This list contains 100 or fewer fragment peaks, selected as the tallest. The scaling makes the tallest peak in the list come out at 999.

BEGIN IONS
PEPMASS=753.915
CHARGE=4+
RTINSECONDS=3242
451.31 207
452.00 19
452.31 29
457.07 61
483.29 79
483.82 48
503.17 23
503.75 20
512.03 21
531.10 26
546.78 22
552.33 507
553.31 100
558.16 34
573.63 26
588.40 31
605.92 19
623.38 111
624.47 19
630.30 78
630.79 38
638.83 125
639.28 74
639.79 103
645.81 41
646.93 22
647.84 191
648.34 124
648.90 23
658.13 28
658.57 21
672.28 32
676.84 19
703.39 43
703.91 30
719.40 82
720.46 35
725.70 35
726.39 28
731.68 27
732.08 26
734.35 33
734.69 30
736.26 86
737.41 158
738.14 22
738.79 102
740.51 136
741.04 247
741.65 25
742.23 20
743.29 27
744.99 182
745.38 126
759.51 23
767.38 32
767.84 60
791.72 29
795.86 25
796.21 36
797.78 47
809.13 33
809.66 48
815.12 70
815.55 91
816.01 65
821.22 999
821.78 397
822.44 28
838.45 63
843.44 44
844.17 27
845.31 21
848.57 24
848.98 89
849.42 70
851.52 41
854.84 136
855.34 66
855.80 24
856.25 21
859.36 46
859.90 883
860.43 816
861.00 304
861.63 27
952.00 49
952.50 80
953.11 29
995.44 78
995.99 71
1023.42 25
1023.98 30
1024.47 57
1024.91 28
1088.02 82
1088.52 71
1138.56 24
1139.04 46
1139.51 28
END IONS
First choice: [TMTpro]-K[TMTpro]VEPLDDQGQPSSGQTNATK[TMTpro]
Confidence: confident
Elemental formula: C110[13C]21H217N29[15N]6O44 | Matched intensity: 29% | Source protein: Branched-chain amino acid ABC transporter, amino acid-binding protein (KY5_1964, A0A291Q5U5) | Protein's organism: Streptomyces formicae | Observed mass: 3011.631 Da | Termini: one end was not made by the enzyme | Order taken from the database: K1-Q8, G9-Q10, P11-Q15
Fragment ions: 451.31 = y1, 552.33 = y2, 623.38 = y3, 737.41 = y4, 838.45 = y5, 647.84 = y10^2, 740.51 = y12^2, 859.90 = b10^2, 1088.02 = b15^2, 719.40 = y4-H2O, 638.83 = y10-H2O^2, 553.31 = y2 M+1, 624.47 = y3 M+1, 720.46 = y4-H2O M+1

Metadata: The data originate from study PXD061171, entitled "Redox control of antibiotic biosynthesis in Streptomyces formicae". The sample analysed here came from Streptomyces formicae. Sample details: material: whole-cell biomass; medium: SFM agar; time: 5 days growth. Protease: trypsin. The spectra come from Orbitrap Eclipse, and fragmentation was by CID. Fragments were measured at unit resolution, so match them within 0.5 m/z.